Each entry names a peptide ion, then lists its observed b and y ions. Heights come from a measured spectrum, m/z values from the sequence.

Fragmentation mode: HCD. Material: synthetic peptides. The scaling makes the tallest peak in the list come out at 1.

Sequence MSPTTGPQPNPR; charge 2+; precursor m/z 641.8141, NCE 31
175.119	0.02 (y1)
219.080	0.06 (b2)
272.172	0.06 (y2)
354.693	0.07 (y6++)
383.204	0.02 (y7++)
433.728	0.05 (y8++)
483.267	0.20 (y4)
484.251	0.04 (y9++)
532.778	1.00 (y10++)
576.294	0.08 (y11++)
611.326	0.02 (y5)
708.379	0.30 (y6)
765.400	0.45 (y7)
866.448	0.36 (y8)
967.496	0.16 (y9)
1064.548	0.16 (y10)
1151.580	0.02 (y11)

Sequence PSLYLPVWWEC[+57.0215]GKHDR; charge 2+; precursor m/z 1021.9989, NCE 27
175.119	0.18 (y1)
185.092	0.09 (b2)
298.176	0.35 (b3)
427.205	0.17 (y3)
461.239	0.72 (b4)
574.324	0.63 (b5)
612.321	0.04 (y5)
671.376	0.05 (b6)
735.341	0.36 (y11++)
770.445	0.09 (b7)
772.352	0.08 (y6)
791.883	0.15 (y12++)
873.414	0.20 (y13++)
901.394	0.13 (y7)
929.956	0.08 (y14++)
956.524	0.04 (b8)
973.473	0.11 (y15++)
1087.474	0.28 (y8)
1273.553	0.23 (y9)
1372.621	0.03 (y10)
1469.674	1.00 (y11)
1582.758	0.07 (y12)

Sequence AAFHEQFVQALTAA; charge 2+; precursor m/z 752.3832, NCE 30
143.081	0.21 (b2)
161.092	0.27 (y2)
416.193	0.15 (b7++)
427.209	0.08 (b4)
446.261	0.04 (y5)
465.727	0.37 (b8++)
529.756	0.93 (b9++)
556.251	0.13 (b5)
565.275	0.03 (b10++)
574.320	0.02 (y6)
672.341	0.07 (b12++)
684.310	0.28 (b6)
707.859	0.03 (b13++)
831.378	0.65 (b7)
930.447	1.00 (b8)
1058.505	0.69 (b9)
1129.542	0.01 (b10)
1343.674	0.02 (b12)